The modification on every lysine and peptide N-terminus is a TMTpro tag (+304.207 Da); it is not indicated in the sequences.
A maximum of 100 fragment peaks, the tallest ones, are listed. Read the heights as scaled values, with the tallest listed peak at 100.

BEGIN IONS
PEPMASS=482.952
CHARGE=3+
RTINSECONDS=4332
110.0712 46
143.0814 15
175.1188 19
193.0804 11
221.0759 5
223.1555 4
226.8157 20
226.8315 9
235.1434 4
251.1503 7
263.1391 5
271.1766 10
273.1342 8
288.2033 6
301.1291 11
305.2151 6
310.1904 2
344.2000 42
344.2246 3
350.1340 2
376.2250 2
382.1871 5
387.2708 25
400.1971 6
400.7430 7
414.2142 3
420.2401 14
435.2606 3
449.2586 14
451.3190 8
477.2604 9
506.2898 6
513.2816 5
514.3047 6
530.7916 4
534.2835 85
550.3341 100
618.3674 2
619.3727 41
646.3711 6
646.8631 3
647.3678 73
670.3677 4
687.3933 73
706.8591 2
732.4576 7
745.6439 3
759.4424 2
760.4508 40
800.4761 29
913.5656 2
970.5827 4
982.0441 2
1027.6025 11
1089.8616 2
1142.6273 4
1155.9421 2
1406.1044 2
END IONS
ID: N(deam)GGILHYVLR (99%)
Molecular formula: C60[13C]7H108N16[15N]2O17
Calculated mass: 1445.8315 Da
Matched intensity: 87%
Backbone bonds with an ion: 9 of 9
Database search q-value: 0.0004
Organism: Bdellovibrio bacteriovorus
Stretches of unproven order: none
What each peak is:
175.1188  y1
288.2033  y2
387.2708  y3
550.3341  y4
687.3933  y5
344.2000  y5^2+
800.4761  y6
400.7430  y6^2+
913.5656  y7
970.5827  y8
1027.6025  y9
514.3047  y9^2+
420.2401  b1
477.2604  b2
534.2835  b3
647.3678  b4
760.4508  b5
449.2586  b6^2+
530.7916  b7^2+
271.1766  y2-NH3
670.3677  y5-NH3
506.2898  a3
619.3727  a4
732.4576  a5
223.1555  int LH-CO
235.1434  int YV-CO
251.1503  int LH
263.1391  int YV
273.1342  int HY-CO
301.1291  int HY
376.2250  int YVL
400.1971  int HYV
414.2142  int LHY
513.2816  int LHYV
110.0712  immonium H
305.2151  intact tag

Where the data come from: Digestion protease: trypsin. Source instrument: Orbitrap Fusion Lumos.